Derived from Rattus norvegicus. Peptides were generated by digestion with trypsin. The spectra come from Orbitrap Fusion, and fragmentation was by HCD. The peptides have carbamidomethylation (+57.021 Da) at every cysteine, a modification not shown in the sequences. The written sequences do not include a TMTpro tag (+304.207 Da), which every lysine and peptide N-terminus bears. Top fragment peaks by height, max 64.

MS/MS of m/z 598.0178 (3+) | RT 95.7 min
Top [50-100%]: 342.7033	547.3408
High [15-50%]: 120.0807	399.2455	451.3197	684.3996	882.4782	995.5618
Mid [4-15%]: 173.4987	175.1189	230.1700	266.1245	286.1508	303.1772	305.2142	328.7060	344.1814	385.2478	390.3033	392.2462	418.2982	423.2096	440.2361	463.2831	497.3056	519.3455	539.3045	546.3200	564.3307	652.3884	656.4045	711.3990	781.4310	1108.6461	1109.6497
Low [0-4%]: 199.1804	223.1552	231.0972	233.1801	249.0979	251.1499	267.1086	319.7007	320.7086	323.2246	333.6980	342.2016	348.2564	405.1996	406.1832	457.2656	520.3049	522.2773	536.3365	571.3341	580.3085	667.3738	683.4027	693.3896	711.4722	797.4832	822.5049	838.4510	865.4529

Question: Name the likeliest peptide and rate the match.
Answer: LEHLITELVHQR
Reliability: high
Other contenders: none close

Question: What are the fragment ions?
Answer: 175.12 is y1; 223.16 is int. HL-CO; 231.10 is int. TE; 249.10 is int. EH-H2O; 251.15 is int. HL; 266.12 is int. HQ; 267.11 is int. EH; 286.15 is y2-NH3; 303.18 is y2; 305.21 is whole tag; 333.70 is b3-H2O²⁺; 342.20 is int. ELV; 342.70 is b3²⁺; 344.18 is int. ITE; 390.30 is a1; 399.25 is b4²⁺; 418.30 is b1; 423.21 is y3-NH3; 440.24 is y3; 457.27 is int. LITE; 497.31 is b6-H2O²⁺; 519.35 is a2; 522.28 is y4-NH3; 539.30 is y4; 547.34 is b2; 652.39 is y5; 656.40 is a3; 684.40 is b3; 781.43 is y6; 797.48 is b4; 865.45 is y7-NH3; 882.48 is y7; 995.56 is y8; 1108.65 is y9; 1109.65 is y9 13C

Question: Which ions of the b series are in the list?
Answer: b1, b2, b3 and b4.

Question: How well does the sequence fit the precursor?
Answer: Taking 598.0182 as the calculated m/z, the error equals -0.7 ppm.

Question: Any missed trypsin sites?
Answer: No, none.